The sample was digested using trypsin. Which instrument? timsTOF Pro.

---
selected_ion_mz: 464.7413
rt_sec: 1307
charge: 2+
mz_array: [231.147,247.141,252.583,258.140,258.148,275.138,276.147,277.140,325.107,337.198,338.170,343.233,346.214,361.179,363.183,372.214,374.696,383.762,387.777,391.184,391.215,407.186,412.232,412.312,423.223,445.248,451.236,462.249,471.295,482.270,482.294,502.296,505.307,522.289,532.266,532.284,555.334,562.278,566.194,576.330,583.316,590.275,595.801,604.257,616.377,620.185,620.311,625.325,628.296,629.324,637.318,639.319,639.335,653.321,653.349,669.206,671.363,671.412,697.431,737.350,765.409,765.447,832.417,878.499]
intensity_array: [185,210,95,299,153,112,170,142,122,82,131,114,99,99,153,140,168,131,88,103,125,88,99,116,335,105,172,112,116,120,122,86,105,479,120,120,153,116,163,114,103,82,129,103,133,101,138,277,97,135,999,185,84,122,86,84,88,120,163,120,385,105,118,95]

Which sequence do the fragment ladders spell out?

The precursor at m/z 464.7413, charge 2+, has a neutral mass of 927.468 Da.

y series, read from the C-terminus, beginning at water plus a proton (19.018):
y? 423.223: +404.205 = a gap, left open
y? 522.289: +99.066 = V
y? 637.318: +115.029 = D
y? 765.409: +128.091 = K
Delta (MH+ - last y): 163.07 = Y

b ions, from the N-terminus, starting at a proton (1.007):
b? 407.186: +406.179 = a gap, left open
b? 653.321: +246.135 = a gap (could be F + V, in either order)
Subtract the last b ion from the whole peptide (MH+, less water): 257.14 = a gap (could be E + K, or R + T, in either order)

Across the two ladders, b 653.321 to the complement of y 423.223: 147.06 = F

Combined: YKDVF[257.14]. These steps give only the mass of each gap.

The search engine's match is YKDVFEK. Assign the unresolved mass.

- EK: calculated 257.138, observed 257.14
Its calculated mass is 927.470 Da, and the precursor gives 927.468.

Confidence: 0.98
Peak assignments: {"637.318": "y5", "522.289": "y4", "765.409": "y6", "423.223": "y3", "374.696": "y6-NH3++", "258.148": "y2-H2O", "653.321": "b5", "275.138": "b2-NH3", "407.186": "b3"}